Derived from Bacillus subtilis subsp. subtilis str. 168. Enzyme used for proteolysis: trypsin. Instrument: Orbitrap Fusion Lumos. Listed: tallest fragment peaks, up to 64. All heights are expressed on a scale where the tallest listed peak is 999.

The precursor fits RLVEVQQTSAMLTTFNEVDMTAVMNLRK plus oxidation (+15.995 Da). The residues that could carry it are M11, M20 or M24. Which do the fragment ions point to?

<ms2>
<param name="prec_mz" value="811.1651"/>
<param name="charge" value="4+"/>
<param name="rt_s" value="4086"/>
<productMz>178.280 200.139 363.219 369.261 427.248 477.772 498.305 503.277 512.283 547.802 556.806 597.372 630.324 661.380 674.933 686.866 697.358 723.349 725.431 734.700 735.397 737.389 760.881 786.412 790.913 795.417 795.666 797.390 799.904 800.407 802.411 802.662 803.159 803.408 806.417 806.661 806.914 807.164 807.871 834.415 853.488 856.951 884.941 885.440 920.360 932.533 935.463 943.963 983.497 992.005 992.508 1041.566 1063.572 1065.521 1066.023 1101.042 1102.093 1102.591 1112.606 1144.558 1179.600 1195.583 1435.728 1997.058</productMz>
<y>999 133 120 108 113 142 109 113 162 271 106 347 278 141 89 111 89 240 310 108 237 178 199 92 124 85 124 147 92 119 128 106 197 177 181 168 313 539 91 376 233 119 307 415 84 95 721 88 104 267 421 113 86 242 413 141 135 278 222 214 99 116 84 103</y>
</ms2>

The site turns out to be M11: RLVEVQQTSAM[Oxidation]LTTFNEVDMTAVMNLRK. M11 fits y14(2+) at 834.415, y15(2+) at 884.941 and y16(2+) at 935.463; the alternative, M20, fails to. M11 fits y14(2+) at 834.415, y15(2+) at 884.941 and y16(2+) at 935.463; the alternative, M24, fails to.

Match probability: 0.99
Peak labels: 661.38 is y5, 932.53 is y8 +TAV, 1063.57 is y9 +M, 760.88 is y13(2+), 834.42 is y14(2+) +F, 884.94 is y15(2+) +T, 935.46 is y16(2+) +T, 992.01 is y17(2+) +L, 1065.52 is y18(2+) +M[Oxidation], 1101.04 is y19(2+) +A, 1144.56 is y20(2+) +S, 369.26 is b3 +RLV, 498.31 is b4 +E, 597.37 is b5 +V, 725.43 is b6 +Q, 363.22 is b6(2+), 853.49 is b7 +Q, 427.25 is b7(2+), 477.77 is b8(2+) +T, 1041.57 is b9 +S, 1112.61 is b10 +A, 556.81 is b10(2+), 630.32 is b11(2+) +M[Oxidation], 686.87 is b12(2+) +L, 737.39 is b13(2+) +T, 200.14 is y3-NH3(2+), 983.50 is y17-NH3(2+), 512.28 is b9-H2O(2+), 547.80 is b10-H2O(2+), 806.66 is p-H2O(4+), 806.91 is p-NH3(4+), 807.16 is p-NH3(4+) iso1, 885.44 is y15(2+) iso1, 992.51 is y17(2+) iso1, 1066.02 is y18(2+) iso1